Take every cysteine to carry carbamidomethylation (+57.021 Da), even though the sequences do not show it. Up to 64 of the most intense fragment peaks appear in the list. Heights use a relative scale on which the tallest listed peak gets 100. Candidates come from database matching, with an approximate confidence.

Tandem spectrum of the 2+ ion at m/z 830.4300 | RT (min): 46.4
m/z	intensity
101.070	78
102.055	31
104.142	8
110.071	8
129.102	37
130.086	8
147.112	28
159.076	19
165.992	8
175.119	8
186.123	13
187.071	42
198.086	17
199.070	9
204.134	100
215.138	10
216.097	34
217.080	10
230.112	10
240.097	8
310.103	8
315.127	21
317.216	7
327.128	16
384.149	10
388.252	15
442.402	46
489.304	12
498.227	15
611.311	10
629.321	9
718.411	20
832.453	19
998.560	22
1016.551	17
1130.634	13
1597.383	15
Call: GEQSELALNTQTAIGK - 99%
Modified residues: none; Chemical formula: C69H118N20O27; Monoisotopic mass: 1658.8475 Da; Explained intensity: 74%; Backbone bonds with an ion: 9 of 15; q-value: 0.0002; Protein match: Flagellar hook-associated protein 1 (HMPREF9195_00146, A0AA87TG18); Observed mass: 1658.845 Da; Order not shown by the fragments: G1-E2, S4-L8, T10-Q11
Ion assignments:
101.070	78	immonium Q
102.055	31	immonium E
104.142	8	none
110.071	8	none
129.102	37	y1-H2O
130.086	8	y1-NH3
147.112	28	y1
159.076	19	a2
165.992	8	none
175.119	8	none
186.123	13	y2-H2O
187.071	42	b2
198.086	17	QS-H2O internal
199.070	9	SE-H2O internal
204.134	100	y2
215.138	10	none
216.097	34	QS internal
217.080	10	SE internal
230.112	10	TQ internal
240.097	8	none
310.103	8	none
315.127	21	b3
317.216	7	y3
327.128	16	none
384.149	10	b4-H2O
388.252	15	y4
442.402	46	none
489.304	12	y5
498.227	15	none
611.311	10	none
629.321	9	none
718.411	20	y7
832.453	19	y8
998.560	22	y10-H2O
1016.551	17	none
1130.634	13	none
1597.383	15	none

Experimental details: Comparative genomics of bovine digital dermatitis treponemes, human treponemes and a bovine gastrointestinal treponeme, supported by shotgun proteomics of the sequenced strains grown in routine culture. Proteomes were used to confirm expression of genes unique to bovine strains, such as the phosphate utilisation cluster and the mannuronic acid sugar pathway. Sample details: material: cell pellet. Peptides were produced with trypsin as the protease. The instrument used was Q Exactive.